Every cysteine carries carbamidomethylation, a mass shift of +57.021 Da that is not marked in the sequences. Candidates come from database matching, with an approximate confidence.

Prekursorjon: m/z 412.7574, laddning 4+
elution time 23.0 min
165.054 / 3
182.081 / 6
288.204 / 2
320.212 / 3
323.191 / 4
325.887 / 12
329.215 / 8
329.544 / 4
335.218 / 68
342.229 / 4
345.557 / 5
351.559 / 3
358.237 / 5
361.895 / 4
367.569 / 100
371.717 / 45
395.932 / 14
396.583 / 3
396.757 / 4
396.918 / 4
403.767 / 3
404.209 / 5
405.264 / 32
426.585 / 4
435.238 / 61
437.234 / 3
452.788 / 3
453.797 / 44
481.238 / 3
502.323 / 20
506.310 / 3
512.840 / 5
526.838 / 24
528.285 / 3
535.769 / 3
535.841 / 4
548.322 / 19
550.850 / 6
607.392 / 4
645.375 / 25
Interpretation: KPRKPVTVPPLM[Oxidation]RL
Confidence: 0.99
PTMs: oxidation on M12; Precursor error: -0.8 ppm; Matched intensity: 75%; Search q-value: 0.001; From protein: methionine synthase (CHLRE_06g250902v5, A0A2K3DLZ7); Protein's organism: Chlamydomonas reinhardtii; Measured neutral mass: 1647.000 Da; Order taken from the database: K1-V8
Labelled peaks: y2 (288.204) | y3 (435.238) | y4 (548.322) | y5 (645.375) | y5(2+) (323.191) | y6(2+) (371.717) | b8(2+) (453.797) | b9(2+) (502.323) | b9(3+) (335.218) | b10(2+) (550.850) | b10(3+) (367.569) | b11(3+) (405.264) | b13(3+) (506.310) | prec-CH4SO(4+) (396.757)

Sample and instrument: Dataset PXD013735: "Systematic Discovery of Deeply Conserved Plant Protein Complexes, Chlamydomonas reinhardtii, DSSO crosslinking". Taxon: Chlamydomonas reinhardtii. Experimental condition: run type: fraction series; strain: UTEX 90; material: whole-cell native extract; treatment: DSSO crosslinking (0.5 mM, 1 hour); extract: size exclusion chromatography fraction of native extract; fraction: SEC fraction 6. The proteins were cleaved with chymotrypsin. The measurements used Orbitrap Fusion Lumos as the mass spectrometer and CID for fragmentation.